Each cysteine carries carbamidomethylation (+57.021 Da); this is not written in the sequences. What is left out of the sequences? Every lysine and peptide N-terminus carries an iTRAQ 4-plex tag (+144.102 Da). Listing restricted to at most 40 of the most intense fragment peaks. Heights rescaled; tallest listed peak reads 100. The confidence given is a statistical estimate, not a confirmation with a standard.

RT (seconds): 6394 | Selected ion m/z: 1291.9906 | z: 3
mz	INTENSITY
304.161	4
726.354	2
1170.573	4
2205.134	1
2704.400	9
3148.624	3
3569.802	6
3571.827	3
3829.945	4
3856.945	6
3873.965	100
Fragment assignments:
y2 +ER: 304.161
y11: 1170.573
y30: 3148.624
b5: 726.354
b19: 2205.134
b24: 2704.400
parent: 3873.965
Possible peptides:
1. YPLADNPTEAVIVATTRPETLLGDAAVAVNPEDER plus a sodium ion in place of a proton (+21.982 Da), site not determined (0.40)
Measured neutral mass: 3872.950 Da

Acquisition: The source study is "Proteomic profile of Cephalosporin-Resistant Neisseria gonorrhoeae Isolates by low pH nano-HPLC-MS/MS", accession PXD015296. The sample under study is from Neisseria gonorrhoeae. Conditions of this sample: material: cells; medium: GC agar; time: 20 h growth; extract: whole-cell lysate, tryptic peptides; itraq channels: reference strain ATCC 49226 (114) and three cephalosporin-resistant clinical isolates (115, 116, 117). The peptides come from proteins digested with trypsin. Note that the instrument was Q Exactive.